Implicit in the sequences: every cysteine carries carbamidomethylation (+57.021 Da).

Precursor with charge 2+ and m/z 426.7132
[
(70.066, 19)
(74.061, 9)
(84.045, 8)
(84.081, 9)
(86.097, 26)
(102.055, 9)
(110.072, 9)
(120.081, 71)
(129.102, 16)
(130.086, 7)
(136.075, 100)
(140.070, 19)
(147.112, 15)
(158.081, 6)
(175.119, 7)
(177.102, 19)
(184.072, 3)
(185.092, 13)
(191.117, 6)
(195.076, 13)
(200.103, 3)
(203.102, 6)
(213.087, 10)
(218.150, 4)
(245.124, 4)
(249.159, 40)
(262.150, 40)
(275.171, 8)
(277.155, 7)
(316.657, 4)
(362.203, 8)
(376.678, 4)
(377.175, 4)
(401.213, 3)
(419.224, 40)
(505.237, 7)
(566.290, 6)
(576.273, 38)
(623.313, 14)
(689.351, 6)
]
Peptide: YLAQDSR (prob. 0.99)
Backbone bonds with an ion: 6 of 6
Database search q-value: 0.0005
Source protein: O-methyltransferase SOMT-9 (SOMT-9, C6SVC4)
Species: Glycine max
Residues whose order the peaks leave open: none
Peaks accounted for: 136.075 = Y immonium; 262.150 = y2; 249.159 = a2; 576.273 = y5; 86.097 = L/I immonium; 84.045 = Q-NH3 immonium; 175.119 = y1; 277.155 = b2; 505.237 = y4; 689.351 = y6; 245.124 = y2-NH3; 377.175 = y3; 200.103 = int(AQ)

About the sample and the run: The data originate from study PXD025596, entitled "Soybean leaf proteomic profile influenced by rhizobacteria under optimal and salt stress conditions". The sample comes from Glycine max. Conditions of this sample: material: leaf; setting: growth chamber, vermiculite; time: 28 days after planting. The protease used was trypsin. The spectra were recorded on Q Exactive HF.